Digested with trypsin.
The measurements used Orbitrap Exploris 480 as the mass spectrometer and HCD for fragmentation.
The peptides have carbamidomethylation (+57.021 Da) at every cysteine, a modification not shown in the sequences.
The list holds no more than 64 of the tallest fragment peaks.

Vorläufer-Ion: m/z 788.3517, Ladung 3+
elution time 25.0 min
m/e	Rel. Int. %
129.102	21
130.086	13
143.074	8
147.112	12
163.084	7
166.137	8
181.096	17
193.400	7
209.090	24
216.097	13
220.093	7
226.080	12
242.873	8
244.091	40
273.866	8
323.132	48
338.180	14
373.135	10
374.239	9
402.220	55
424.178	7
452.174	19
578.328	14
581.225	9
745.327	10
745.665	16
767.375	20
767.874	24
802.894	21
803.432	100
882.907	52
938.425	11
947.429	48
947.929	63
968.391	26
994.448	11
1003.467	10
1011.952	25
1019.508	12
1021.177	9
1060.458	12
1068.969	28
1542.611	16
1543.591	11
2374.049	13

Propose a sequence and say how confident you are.
EPNEECARPTCSEPQGFGAVK
Match confidence: 0.99
Also possible: none in contention

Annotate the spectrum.
147.112 = y1 +K | 374.239 = y4 +GAV | 578.328 = y6 +GF | 803.432 = y8 +PQ | 402.220 = y8(2+) | 1019.508 = y10 +SE | 767.375 = y14(2+) | 802.894 = y15(2+) +A | 882.907 = y16(2+) +C | 947.429 = y17(2+) +E | 1011.952 = y18(2+) +E | 1068.969 = y19(2+) +N | 129.102 = y1-H2O | 130.086 = y1-NH3 | 938.425 = y17-H2O(2+) | 1060.458 = y19-NH3(2+) | 209.090 = b2-H2O | 323.132 = b3-H2O | 452.174 = b4-H2O | 581.225 = b5-H2O | 968.391 = b8-H2O | 216.097 = internal NE-CO | 226.080 = internal NE-H2O | 244.091 = internal NE | 373.135 = internal NEE | 767.874 = y14(2+) isotope | 947.929 = y17(2+) isotope

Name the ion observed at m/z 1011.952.
For m/z 1011.952, the assignment is y18(2+): the last 18 residues (EECARPTCSEPQGFGAVK), charge 2+.

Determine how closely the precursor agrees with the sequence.
The error is +0.6 ppm, given a calculated m/z of 788.3512.

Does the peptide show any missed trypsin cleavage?
The peptide contains none.